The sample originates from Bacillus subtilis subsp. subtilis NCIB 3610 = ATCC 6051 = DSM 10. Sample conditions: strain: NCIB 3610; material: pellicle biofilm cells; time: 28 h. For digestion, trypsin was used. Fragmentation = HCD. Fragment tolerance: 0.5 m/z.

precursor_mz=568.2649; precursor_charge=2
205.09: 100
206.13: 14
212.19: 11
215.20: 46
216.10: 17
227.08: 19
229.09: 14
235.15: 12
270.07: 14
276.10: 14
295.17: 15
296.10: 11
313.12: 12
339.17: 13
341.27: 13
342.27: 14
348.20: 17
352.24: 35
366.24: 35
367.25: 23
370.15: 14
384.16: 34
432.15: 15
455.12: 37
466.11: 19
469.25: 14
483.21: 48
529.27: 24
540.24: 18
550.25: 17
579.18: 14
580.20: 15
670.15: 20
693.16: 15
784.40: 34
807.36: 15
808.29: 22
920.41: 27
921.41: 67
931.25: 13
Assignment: NPTAVWDFW (99%)
Mods: none | Monoisotopic mass: 1134.5134 Da | Mass error: +1.6 ppm | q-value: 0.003 | From protein: Vegetative catalase (katA, P26901) | Protein positions: 157-165 | Measured neutral mass: 1134.515 Da | Specificity: one end was not made by the enzyme | Order not shown by the fragments: N1-P2, W6-D7
Labelled peaks: y1 (205.09) | b2 (212.19) | b3-H2O (295.17) | b3 (313.12) | y2 (352.24) | b4-H2O (366.24) | b4 (384.16) | b5 (483.21) | b7 (784.40)